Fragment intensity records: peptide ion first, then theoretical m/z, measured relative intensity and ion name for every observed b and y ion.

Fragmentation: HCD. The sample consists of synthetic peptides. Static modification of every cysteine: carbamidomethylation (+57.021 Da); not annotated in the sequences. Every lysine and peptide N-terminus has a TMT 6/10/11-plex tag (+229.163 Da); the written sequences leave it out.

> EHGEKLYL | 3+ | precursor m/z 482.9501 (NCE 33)
132.10: 75 y1
248.64: 300 b2^2+
277.15: 225 b3^2+
295.17: 225 y2
341.67: 650 b4^2+
359.21: 175 b1
496.27: 200 b2
520.30: 999 b5^2+
553.29: 50 b3
576.84: 675 b6^2+
658.37: 125 b7^2+
682.34: 25 b4
765.51: 75 y4
951.57: 25 y6

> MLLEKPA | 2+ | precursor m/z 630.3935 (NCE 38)
187.11: 120 y2
361.21: 879 b1
474.29: 689 b2
537.34: 999 b5^2+
544.37: 410 y3
585.87: 80 b6^2+
587.38: 529 b3
673.41: 360 y4
716.42: 629 b4
786.49: 270 y5
899.58: 340 y6

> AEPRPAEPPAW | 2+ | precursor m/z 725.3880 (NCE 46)
205.10: 150 y1
276.13: 200 y2
301.21: 390 b1
373.19: 310 y3
390.73: 30 b5^2+
426.25: 50 b6^2+
430.25: 999 b2
470.24: 529 y4
490.77: 80 b7^2+
527.30: 80 b3
539.30: 100 b8^2+
587.82: 10 b9^2+
683.40: 30 b4
767.37: 10 y7
851.49: 20 b6
923.47: 20 y8
980.54: 50 b7
1020.53: 150 y9

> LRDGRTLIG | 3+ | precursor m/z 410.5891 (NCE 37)
189.12: 687 y2
250.18: 500 b2^2+
307.69: 874 b3^2+
336.21: 312 b4^2+
343.25: 500 b1
366.21: 125 y7^2+
414.26: 250 b5^2+
444.26: 312 y8^2+
464.78: 187 b6^2+
521.32: 500 b7^2+
616.38: 999 y6
671.40: 250 b4
731.40: 624 y7

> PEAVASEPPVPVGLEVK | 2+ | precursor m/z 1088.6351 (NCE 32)
376.28: 440 y1
456.27: 340 b2
475.34: 240 y2
527.30: 549 b3
604.39: 180 y3
626.37: 559 b4
632.40: 160 y10^2+
697.41: 509 b5
717.47: 70 y4
774.49: 270 y5
784.44: 420 b6
873.56: 30 y6
913.48: 999 b7
970.61: 969 y7
1010.54: 150 b8
1069.68: 50 y8
1166.73: 140 y9
1206.66: 160 b10
1263.79: 939 y10
1392.83: 50 y11
1402.78: 20 b12
1459.80: 20 b13
1479.86: 90 y12
1550.90: 80 y13
1649.97: 30 y14
1701.93: 20 b15
1721.00: 20 y15
1800.99: 20 b16

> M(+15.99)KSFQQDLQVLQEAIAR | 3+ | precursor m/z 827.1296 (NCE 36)
175.12: 330 y1
246.16: 110 y2
359.24: 70 y3
367.74: 20 b2^2+
377.21: 30 b1
411.25: 30 b3^2+
430.28: 300 y4
484.79: 60 b4^2+
548.81: 100 b5^2+
559.32: 150 y5
612.84: 70 b6^2+
670.36: 460 b7^2+
687.38: 280 y6
726.90: 130 b8^2+
790.93: 230 b9^2+
800.46: 999 y7
840.46: 110 b10^2+
897.01: 40 b11^2+
899.53: 340 y8
961.03: 10 b12^2+
968.56: 10 b4
1025.56: 20 b13^2+
1027.59: 260 y9
1052.09: 120 y16^2+
1096.62: 10 b5
1117.62: 20 b15^2+
1140.67: 270 y10
1153.14: 10 b16^2+
1255.70: 120 y11
1339.71: 10 b7
1383.76: 60 y12
1511.82: 30 y13
1658.89: 20 y14
1745.92: 20 y15

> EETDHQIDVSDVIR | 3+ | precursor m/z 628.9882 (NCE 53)
175.12: 742 y1
288.20: 86 y2
359.21: 542 b1
387.27: 400 y3
421.20: 114 b5^2+
488.26: 457 b2
502.30: 29 y4
589.30: 200 b3
688.40: 86 y6
704.33: 999 b4
803.43: 57 y7
841.39: 29 b5

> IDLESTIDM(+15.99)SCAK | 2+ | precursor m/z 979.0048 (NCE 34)
343.25: 400 b1
376.28: 418 y1
447.31: 218 y2
458.28: 999 b2
571.37: 254 b3
607.34: 200 y3
694.38: 200 y4
700.41: 454 b4
787.44: 145 b5
841.41: 164 y5
888.49: 291 b6
956.44: 91 y6
1001.57: 127 b7
1069.52: 18 y7
1116.60: 345 b8
1170.57: 36 y8
1257.60: 54 y9
1386.64: 18 y10
1499.73: 18 y11
1614.76: 18 y12

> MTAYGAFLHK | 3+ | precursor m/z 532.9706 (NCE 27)
257.17: 70 y2^2+
313.71: 30 y3^2+
376.28: 40 y1
387.25: 20 y4^2+
513.33: 90 y2
532.81: 80 y7^2+
533.30: 999 b3
611.32: 10 b9^2+
626.42: 20 y3
753.38: 20 b5
824.42: 50 b6
971.49: 40 b7
1084.57: 20 b8

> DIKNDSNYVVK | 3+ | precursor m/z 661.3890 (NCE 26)
345.20: 60 b1
376.28: 120 y1
408.27: 30 b3^2+
458.28: 10 b2
465.29: 40 b4^2+
475.34: 190 y2
522.81: 999 b5^2+
566.32: 70 b6^2+
574.41: 160 y3
623.35: 160 b7^2+
704.88: 290 b8^2+
737.48: 90 y4
754.41: 300 b9^2+
762.94: 40 y9^2+
803.95: 110 b10^2+
819.48: 120 y10^2+
851.52: 40 y5
938.55: 390 y6
1053.58: 20 y7

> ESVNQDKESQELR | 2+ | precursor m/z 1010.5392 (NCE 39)
175.12: 749 y1
288.20: 999 y2
359.21: 759 b1
417.25: 140 y3
446.24: 649 b2
545.31: 390 b3
559.82: 689 y7^2+
632.34: 699 y5
659.36: 290 b4
681.36: 60 y9^2+
694.87: 150 b8^2+
738.39: 190 y10^2+
761.38: 180 y6
787.41: 180 b5
802.42: 120 b10^2+
831.44: 400 y12^2+
866.94: 420 b11^2+
902.44: 969 b6
923.48: 180 b12^2+
1118.64: 819 y7
1233.66: 120 y8
1259.70: 70 b7
1388.74: 80 b8
1475.77: 140 b9
1661.87: 100 y12

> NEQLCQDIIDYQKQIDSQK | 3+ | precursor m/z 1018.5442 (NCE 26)
376.28: 110 y1
473.26: 110 b2
591.37: 729 y3
601.31: 70 b3
652.90: 70 y7^2+
706.39: 110 y4
714.40: 80 b4
716.93: 60 y8^2+
798.46: 999 y9^2+
819.48: 70 y5
855.97: 130 y10^2+
874.43: 70 b5
912.52: 70 y11^2+
947.54: 90 y6
969.06: 260 y12^2+
1054.05: 150 b13^2+
1117.51: 130 b7
1174.62: 90 b15^2+
1232.13: 420 b16^2+
1291.19: 110 y17^2+
1355.71: 60 y18^2+
1458.71: 110 b10

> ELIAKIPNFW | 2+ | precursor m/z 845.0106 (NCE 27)
507.34: 250 b5^2+
563.26: 500 y4
563.88: 999 b6^2+
585.38: 250 b3
669.43: 500 b8^2+
742.97: 749 b9^2+
1013.68: 250 b5
1104.64: 250 y7
1126.76: 749 b6